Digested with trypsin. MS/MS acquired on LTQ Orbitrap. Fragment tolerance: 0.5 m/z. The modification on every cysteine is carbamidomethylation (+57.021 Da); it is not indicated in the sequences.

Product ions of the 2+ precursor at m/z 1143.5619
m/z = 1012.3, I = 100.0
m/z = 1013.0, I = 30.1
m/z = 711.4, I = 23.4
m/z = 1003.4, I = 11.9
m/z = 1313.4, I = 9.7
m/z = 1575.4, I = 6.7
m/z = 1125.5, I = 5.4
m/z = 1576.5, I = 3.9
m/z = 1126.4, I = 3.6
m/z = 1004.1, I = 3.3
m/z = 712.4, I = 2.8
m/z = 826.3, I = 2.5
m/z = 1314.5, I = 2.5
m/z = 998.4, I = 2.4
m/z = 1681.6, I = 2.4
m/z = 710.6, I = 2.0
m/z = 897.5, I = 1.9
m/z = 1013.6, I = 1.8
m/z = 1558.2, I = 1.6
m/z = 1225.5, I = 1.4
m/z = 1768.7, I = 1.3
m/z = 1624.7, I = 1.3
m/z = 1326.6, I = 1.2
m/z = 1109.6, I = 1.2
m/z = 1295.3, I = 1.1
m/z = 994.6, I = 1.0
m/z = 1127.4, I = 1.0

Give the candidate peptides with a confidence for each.
YVPGTSGPSNTVQTADPFTGAGR(+6.02)
Match probability: 99%
Lower-ranked matches: -

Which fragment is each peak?
711.4: y7+ | 712.4: y7+ iso1 | 826.3: y8+ | 998.4: y10+ | 1003.4: y21-H2O++ | 1012.3: y21++ | 1681.6: y17+